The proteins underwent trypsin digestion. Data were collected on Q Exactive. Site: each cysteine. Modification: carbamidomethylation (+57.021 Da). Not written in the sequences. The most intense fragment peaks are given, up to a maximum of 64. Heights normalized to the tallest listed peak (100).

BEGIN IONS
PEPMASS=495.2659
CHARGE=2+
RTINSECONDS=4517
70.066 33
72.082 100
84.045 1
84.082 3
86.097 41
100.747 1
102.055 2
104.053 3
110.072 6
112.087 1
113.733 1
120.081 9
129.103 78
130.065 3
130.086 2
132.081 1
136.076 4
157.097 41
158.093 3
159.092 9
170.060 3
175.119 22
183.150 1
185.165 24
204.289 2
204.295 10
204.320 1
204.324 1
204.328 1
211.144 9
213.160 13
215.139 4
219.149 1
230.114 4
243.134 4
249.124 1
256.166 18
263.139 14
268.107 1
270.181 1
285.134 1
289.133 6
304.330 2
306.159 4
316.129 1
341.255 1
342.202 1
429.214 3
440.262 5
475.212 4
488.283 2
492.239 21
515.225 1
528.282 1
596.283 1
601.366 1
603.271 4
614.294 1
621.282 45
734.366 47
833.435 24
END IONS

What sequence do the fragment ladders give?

Precursor m/z = 495.2659, charge = 2+, neutral mass = 988.517 Da.

y series, read from the C-terminus, starting from water plus a proton (19.018):
y1 175.119: +156.101 = R
y2 306.159: +131.040 = M
y3 492.239: +186.080 = W
y4 621.282: +129.043 = E
y5 734.366: +113.084 = L/I
y6 833.435: +99.069 = V
MH+ minus the last y ion: 156.09 = a mass that would fit R, or G + V

Take a proton (1.007) as the start and read the b series from the N-terminus:
b? 157.097: +156.090 = a mass that would fit R, or G + V
b? 256.166: +99.069 = V

The steps fix {156.090}VLEWMR, where a mass stands for residues that they leave open. I and L are not distinguished.

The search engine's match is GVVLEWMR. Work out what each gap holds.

156.090: GV, 156.090 by calculation
Its calculated mass is 988.516 Da, and the precursor gives 988.517.

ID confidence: confident, 99%
Matched peaks: 72.08 (imm V), 84.05 (imm E-18), 86.10 (imm L/I), 102.06 (imm E), 104.05 (imm M), 112.09 (imm R-17), 129.10 (a2), 157.10 (b2), 158.09 (y1-17), 159.09 (imm W), 175.12 (y1), 185.17 (int(VL-28)), 213.16 (int(VL)), 215.14 (int(LE-28)), 243.13 (int(LE)), 256.17 (b3), 289.13 (y2-17), 306.16 (y2), 316.13 (int(EW)), 342.20 (int(VLE)), 429.21 (int(LEW)), 475.21 (y3-17), 492.24 (y3), 528.28 (int(VLEW)), 603.27 (y4-18), 621.28 (y4), 734.37 (y5), 833.44 (y6)